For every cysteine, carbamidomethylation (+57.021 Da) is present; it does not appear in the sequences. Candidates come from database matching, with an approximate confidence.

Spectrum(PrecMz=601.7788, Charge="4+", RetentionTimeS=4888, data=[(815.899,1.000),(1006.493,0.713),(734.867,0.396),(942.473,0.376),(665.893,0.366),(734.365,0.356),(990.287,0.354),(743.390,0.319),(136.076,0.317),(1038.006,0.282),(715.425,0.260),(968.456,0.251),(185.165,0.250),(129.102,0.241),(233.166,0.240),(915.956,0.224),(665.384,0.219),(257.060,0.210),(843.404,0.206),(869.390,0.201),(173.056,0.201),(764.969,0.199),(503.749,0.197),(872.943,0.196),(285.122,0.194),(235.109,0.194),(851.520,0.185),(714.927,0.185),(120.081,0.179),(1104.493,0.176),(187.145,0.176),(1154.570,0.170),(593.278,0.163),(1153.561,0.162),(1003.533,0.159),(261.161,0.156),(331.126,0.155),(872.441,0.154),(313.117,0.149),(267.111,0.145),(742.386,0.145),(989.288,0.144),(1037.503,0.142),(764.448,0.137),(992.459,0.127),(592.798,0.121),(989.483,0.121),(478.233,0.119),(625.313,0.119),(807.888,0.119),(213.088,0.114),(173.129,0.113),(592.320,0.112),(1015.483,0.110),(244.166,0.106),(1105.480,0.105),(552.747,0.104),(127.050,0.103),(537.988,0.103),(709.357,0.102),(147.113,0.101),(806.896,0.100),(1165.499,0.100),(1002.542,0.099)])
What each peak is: 147.11 y1 +K; 1006.49 y8; 503.75 y8++; 1153.56 y9 +F; 734.37 y12++ +GEK; 815.90 y13++ +Y; 872.44 y14++ +I; 915.96 y15++ +S; 1037.50 y18++ +GGE; 173.06 b2 +GN[Deamidated]; 331.13 b4 +GT; 129.10 y1-H2O; 806.90 y13-H2O++; 313.12 b4-H2O; 478.23 internal-YGEK; 120.08 Imm-F; 136.08 Imm-Y; 734.87 y12++ iso1; 872.94 y14++ iso1; 1038.01 y18++ iso1; 1154.57 y9 iso1
Peptide: GN[Deamidated]GTGGESIYGEKFPDENFKEK
Probability correct: 90%
Could also be: nothing close
Modified residues: deamidation on N2
Molecular formula: C105H154N26O39
Theoretical neutral mass: 2403.0866 Da
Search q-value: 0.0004
Measured neutral mass: 2403.086 Da

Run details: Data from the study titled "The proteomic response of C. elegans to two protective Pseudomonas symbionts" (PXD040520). The sample derives from Caenorhabditis elegans. The sample: material: whole body; genotype: wild type; treatment: Escherichia coli OP50 (control); time: 12 h post L4 (young adult); medium: peptone-free medium plates. The sample was digested using trypsin. The instrument in this experiment was Orbitrap Fusion Lumos; ions were fragmented by HCD.